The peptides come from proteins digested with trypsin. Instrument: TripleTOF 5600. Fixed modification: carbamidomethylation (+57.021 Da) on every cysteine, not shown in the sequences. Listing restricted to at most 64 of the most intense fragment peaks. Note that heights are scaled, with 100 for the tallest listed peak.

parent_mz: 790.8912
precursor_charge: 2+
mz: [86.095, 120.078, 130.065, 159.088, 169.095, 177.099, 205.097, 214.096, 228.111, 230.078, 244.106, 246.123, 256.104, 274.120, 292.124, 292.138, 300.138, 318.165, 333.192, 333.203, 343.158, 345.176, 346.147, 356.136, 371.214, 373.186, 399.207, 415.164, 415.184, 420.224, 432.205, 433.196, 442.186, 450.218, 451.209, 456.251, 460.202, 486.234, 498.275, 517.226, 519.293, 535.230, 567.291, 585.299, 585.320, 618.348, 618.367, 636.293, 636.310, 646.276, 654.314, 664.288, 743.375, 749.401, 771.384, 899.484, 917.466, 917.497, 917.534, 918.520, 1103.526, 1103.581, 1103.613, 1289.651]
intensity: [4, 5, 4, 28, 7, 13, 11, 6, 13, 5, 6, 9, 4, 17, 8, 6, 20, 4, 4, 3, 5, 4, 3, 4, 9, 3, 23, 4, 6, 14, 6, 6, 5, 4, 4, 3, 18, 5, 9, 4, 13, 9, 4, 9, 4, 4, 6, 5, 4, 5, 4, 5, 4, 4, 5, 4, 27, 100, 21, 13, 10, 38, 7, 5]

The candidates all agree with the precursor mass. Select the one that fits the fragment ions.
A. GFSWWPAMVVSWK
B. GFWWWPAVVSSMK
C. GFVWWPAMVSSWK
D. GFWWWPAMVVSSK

Option A. For the b and y ions, the match counts are 10 for A, 1 for B, 3 for C and 1 for D.

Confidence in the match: 0.99
Identified fragments:
ion	m/z
y2	333.192
y3	420.224
y4	519.293
y5	618.367
y6	749.401
y8	917.497
y9	1103.581
y10	1289.651
b2	205.097
b5	664.288
y8-18	899.484
b3-18	274.120
b4-18	460.202
b5-18	646.276
a2	177.099
a5	636.293
int(PAM)	300.138
int(VSW)	373.186
int(PAMV)	399.207
int(PAMVV)	498.275
immonium F	120.078